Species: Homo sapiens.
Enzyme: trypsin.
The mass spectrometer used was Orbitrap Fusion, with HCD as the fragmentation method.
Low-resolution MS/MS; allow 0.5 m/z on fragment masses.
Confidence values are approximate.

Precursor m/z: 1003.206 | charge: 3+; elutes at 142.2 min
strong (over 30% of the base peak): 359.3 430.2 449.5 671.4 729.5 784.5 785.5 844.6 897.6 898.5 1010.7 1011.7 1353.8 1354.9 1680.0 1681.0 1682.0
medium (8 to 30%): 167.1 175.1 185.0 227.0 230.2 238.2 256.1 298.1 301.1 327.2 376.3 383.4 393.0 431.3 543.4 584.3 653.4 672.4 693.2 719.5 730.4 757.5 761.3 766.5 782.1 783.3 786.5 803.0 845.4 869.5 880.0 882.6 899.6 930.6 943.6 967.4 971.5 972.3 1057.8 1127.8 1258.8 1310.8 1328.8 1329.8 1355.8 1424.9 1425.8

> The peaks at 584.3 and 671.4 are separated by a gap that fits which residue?
A residue mass of 87.0, that of serine (S), matches the observed gap of 87.1.

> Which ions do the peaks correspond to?
ion	m/z
y1	175.1
y3 or b1	359.3
b6^2	393.0
y4 or b2	430.2
b7^2	449.5
y5	543.4
b4	584.3
b5-H2O	653.4
b5	671.4
b5 M+1	672.4
y7	729.5
y7 M+1	730.4
b6-H2O	766.5
b6	784.5
b6 M+1	785.5
y8	844.6
y8 M+1	845.4
b7	897.6
b7 M+1	898.5
y9	943.6
b8	1010.7
y11	1127.8
b11-H2O	1310.8
b11	1328.8
y13	1353.8
y14	1424.9
b12	1425.8
y17	1680.0
y17 M+1	1681.0

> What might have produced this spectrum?
[TMT6plex]-EAPGSLLLC[Carbamidomethyl]SAPSAAPEALVDSVIAPSR 0.99